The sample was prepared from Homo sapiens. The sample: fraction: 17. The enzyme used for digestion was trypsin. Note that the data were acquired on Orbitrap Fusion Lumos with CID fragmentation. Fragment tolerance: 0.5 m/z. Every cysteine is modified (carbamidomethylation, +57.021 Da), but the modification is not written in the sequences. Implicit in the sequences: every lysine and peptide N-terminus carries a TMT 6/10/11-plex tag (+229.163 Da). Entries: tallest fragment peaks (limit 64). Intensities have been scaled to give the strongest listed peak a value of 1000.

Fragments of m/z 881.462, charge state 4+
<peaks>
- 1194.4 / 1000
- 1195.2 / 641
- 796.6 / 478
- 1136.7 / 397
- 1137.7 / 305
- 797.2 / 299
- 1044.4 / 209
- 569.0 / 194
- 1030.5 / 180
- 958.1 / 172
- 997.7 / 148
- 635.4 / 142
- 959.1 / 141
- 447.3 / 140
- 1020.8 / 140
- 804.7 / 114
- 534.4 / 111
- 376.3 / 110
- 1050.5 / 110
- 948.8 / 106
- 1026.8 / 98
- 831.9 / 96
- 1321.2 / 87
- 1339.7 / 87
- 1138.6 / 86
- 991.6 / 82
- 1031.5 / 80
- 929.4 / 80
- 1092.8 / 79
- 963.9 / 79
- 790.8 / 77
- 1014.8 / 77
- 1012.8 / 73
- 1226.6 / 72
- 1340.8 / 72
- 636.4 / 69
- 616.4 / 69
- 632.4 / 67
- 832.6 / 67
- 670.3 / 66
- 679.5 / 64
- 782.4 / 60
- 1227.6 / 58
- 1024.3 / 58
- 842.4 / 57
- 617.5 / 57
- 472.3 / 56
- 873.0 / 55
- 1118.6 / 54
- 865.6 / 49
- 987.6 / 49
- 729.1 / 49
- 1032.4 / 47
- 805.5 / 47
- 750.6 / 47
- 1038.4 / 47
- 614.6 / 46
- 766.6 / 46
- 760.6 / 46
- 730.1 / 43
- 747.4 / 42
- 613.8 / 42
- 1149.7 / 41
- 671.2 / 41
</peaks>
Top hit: AEWPSETPVLCQQCGGKPGVTFTSAK (0.99)
PTMs: only the fixed ones | Calculated monoisotopic mass: 3521.8255 Da | Bonds covered: 14 of 25 | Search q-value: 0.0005 | Protein: (E3-independent) E2 ubiquitin-conjugating enzyme (UBE2O, Q9C0C9) | Location: 900-925 | Taxon: Homo sapiens
Fragment annotation: b17++ (1194.4); y9 (1136.7); y9 isotope (1137.7); y9++ (569.0); b7 (1030.5); y4 (635.4); y2 (447.3); y12++ (804.7); y3 (534.4); y1 (376.3); y14++ (948.8); y19+++ (831.9); b10 (1339.7); b7 isotope (1031.5); b6 (929.4); y15++ (1012.8); b9 (1226.6); b10 isotope (1340.8); y4 isotope (636.4); b3 (616.4); b9 isotope (1227.6); y9-H2O (1118.6); y10++ (747.4)